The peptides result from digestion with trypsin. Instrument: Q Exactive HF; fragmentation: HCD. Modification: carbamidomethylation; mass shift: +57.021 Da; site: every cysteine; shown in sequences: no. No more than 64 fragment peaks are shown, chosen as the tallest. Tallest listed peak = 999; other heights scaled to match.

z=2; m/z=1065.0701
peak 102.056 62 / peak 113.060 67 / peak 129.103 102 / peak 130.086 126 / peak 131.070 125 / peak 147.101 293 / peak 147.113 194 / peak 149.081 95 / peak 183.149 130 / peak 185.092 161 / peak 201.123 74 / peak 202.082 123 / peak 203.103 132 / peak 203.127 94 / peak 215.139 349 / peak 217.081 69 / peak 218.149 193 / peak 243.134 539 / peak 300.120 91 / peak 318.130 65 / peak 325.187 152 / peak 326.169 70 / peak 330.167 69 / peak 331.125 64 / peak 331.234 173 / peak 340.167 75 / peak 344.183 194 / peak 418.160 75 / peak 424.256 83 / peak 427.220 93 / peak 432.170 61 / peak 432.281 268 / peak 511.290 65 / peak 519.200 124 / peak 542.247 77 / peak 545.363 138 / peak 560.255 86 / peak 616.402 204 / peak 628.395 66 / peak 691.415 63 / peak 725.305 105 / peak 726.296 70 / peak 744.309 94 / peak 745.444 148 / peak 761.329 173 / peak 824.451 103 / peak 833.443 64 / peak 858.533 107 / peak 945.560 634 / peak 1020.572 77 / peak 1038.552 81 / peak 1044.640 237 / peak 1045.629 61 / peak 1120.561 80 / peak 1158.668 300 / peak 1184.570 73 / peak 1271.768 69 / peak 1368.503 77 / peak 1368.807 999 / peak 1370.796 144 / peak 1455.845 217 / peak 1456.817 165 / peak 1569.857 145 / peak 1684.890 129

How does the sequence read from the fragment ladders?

With a charge of 2+, the precursor at m/z 1065.0701 amounts to 2128.126 Da as a neutral molecule.

Series: y; read from: C-terminus; start: water plus a proton (19.018):
y1 147.113: +128.095 = K
y2 218.149: +71.036 = A
y3 331.234: +113.085 = L/I
y4 432.281: +101.047 = T
y5 545.363: +113.082 = L/I
y6 616.402: +71.039 = A
y7 745.444: +129.042 = E
y8 858.533: +113.089 = L/I
y9 945.560: +87.027 = S
y10 1044.640: +99.080 = V
y11 1158.668: +114.028 = N
y12 1271.768: +113.100 = L/I
y13 1368.807: +97.039 = P
y14 1455.845: +87.038 = S
Beyond the last y ion, up to the whole peptide (MH+): 673.29 = an unassigned stretch

b ions, from the N-terminus, starting at a proton (1.007):
b2 243.134: +242.127 = a gap that may be E + L/I, or K + N (this step gives no order)
b3 344.183: +101.049 = T
b5 560.255: +216.072 = a gap that may be D + T, or E + S (this step gives no order)
b7 761.329: +201.074 = a gap that may be N + S (this step gives no order)
b ion 1184.570: +423.241 = an unassigned stretch

b 560.255 plus y 1455.845 differs from the neutral mass plus two protons by 114.04 = N

That gives <gap 242.127>T<gap 216.072>NSPLNVSLEALTLAK; these steps do not settle the rest. Mass does not tell L from I, so L stands for either.

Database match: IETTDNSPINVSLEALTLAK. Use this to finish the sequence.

242.127: IE, 242.127 by calculation
216.072: TD, 216.075 by calculation
Total: 2128.126 Da calculated, 2128.126 Da from the precursor.

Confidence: confident
Matched peaks: 1368.807 -> y13; 945.560 -> y9; 243.134 -> b2; 215.139 -> a2; 1158.668 -> y11; 432.281 -> y4; 1044.640 -> y10; 1455.845 -> y14; 616.402 -> y6; 147.113 -> y1; 344.183 -> b3; 218.149 -> y2; 331.234 -> y3; 761.329 -> b7; 185.092 -> int SP; 325.187 -> int PIN; 745.444 -> y7; 545.363 -> y5; 203.103 -> int TT; 1684.890 -> y16; 130.086 -> y1-NH3; 202.082 -> int NS; 858.533 -> y8; 129.103 -> y1-H2O; 744.309 -> b7-NH3; 427.220 -> b4-H2O; 300.120 -> int TTD-H2O; 560.255 -> b5; 424.256 -> int PINV; 542.247 -> b5-H2O; 418.160 -> int TDNS; 201.123 -> y2-NH3; 1184.570 -> b11; 326.169 -> b3-H2O; 330.167 -> int SLE; 217.081 -> int TD; 1271.768 -> y12; 318.130 -> int TTD; 511.290 -> int PINVS; 331.125 -> int TDN; 102.056 -> immonium E; 432.170 -> int TTDN